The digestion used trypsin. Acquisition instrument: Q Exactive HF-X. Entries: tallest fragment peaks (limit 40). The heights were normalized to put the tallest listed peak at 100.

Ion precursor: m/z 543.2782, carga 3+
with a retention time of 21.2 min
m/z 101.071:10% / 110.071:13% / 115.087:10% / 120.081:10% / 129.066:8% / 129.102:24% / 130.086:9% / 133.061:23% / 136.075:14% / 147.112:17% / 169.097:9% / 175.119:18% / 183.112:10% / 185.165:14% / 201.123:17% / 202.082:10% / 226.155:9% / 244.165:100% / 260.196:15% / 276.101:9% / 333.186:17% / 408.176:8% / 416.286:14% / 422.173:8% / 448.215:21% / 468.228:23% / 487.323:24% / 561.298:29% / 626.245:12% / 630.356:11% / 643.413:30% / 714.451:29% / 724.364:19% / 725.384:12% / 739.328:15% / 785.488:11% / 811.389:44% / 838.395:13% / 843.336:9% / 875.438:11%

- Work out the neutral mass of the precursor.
  Subtract 1.00728 from the m/z and multiply the result by 3: 1626.813 Da.

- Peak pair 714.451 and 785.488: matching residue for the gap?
  A gap of 71.037 fits alanine (A), residue mass 71.037.

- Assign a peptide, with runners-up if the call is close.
  SNM(ox)GHTQAAAGVAGVIK
Chance of being right: 99%

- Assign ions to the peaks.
  imm(Q) = 101.071 | imm(H) = 110.071 | y(1)-H2O = 129.102 | y(1)-NH3 = 130.086 | y(1) = 147.112 | b(2) = 202.082 | y(5)²⁺ = 244.165 | y(2) = 260.196 | y(4) = 416.286 | b(8)²⁺ = 422.173 | y(5) = 487.323 | y(7) = 643.413 | y(8) = 714.451 | y(9) = 785.488 | b(8) = 843.336
Further peaks fit a co-eluting peptide: GAM(ox)SYLDASR, charge 2, m/z 543.75; its peaks: b(2) = 129.066 | y(1) = 175.119 | b(3) = 276.101 | y(3) = 333.186 | y(4) = 448.215 | y(5) = 561.298 | y(6) = 724.364 | y(7) = 811.389